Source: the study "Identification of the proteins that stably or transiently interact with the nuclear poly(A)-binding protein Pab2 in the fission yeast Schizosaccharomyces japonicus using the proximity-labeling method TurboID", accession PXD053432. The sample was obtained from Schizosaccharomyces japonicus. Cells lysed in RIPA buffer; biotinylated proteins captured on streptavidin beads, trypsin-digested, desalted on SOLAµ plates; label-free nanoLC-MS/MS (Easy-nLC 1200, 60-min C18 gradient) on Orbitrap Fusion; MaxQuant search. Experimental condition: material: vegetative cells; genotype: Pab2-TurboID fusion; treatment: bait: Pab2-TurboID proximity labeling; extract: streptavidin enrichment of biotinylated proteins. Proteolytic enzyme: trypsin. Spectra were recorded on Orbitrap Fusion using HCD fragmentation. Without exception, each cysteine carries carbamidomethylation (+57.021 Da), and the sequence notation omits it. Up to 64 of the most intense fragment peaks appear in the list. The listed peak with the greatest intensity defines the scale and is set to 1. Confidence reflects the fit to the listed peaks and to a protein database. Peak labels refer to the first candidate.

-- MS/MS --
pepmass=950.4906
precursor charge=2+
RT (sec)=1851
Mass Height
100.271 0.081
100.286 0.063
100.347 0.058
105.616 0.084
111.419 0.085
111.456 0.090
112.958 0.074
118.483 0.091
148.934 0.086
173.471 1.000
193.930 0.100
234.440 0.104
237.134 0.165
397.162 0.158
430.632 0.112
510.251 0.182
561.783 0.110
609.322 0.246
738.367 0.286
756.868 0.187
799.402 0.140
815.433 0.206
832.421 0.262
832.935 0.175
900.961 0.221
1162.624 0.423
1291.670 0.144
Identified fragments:
ion	m/z
y_9	815.433
y_12 +PIH	1162.624
y_13 +E	1291.670
y_16^2+ +CLV	832.421
y_17^2+ +H	900.961
b_2 +VH	237.134
b_3 +C	397.162
b_4 +L	510.251
b_5 +V	609.322
b_6 +E	738.367
b_14^2+	756.868
Top candidate: VHCLVEPIHGSAPDIAGK - 90%
Modifications: only the fixed ones
Precursor mass error: -0.3 ppm
Bonds covered: 8 of 17
From protein: 3-isopropylmalate dehydrogenase (leu1, B6K4K0)
Organism: Schizosaccharomyces japonicus
Neutral mass: 1898.967 Da
Residues the ladder does not order: P7-H9, G10-D14, I15-K18